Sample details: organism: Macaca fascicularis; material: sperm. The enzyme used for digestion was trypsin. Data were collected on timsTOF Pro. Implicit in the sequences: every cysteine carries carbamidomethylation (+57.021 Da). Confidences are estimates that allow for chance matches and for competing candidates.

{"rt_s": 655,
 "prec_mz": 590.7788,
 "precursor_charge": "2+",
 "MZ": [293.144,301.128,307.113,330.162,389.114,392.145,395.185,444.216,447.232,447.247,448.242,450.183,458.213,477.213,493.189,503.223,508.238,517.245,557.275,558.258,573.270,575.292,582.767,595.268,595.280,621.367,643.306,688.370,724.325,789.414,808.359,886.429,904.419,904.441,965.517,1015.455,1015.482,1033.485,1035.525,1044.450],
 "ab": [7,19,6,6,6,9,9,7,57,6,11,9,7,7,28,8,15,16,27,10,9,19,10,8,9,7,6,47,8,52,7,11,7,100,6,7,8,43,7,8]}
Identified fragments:
447.23 → y3+ +HYK
575.29 → y4+ +Q
688.37 → y5+ +L
789.41 → y6+ +T
904.44 → y7+ +D
1033.49 → y8+ +E
517.25 → y8++
392.15 → b3+ +FED
493.19 → b4+ +T
293.14 → y2-NH3+
557.28 → y4-H2O+
558.26 → y4-NH3+
886.43 → y7-H2O+
444.22 → y7-NH3++
1015.48 → y8-H2O+
508.24 → y8-H2O++
301.13 → internal HY
330.16 → internal DTL
Ranking:
1) FEDTLQHYK - 0.99
Mods: none
Precursor error: -11.0 ppm
Backbone bonds with an ion: 6 of 8
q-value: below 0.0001
Precursor neutral mass: 1179.543 Da
Stretches of unproven order: H7-K9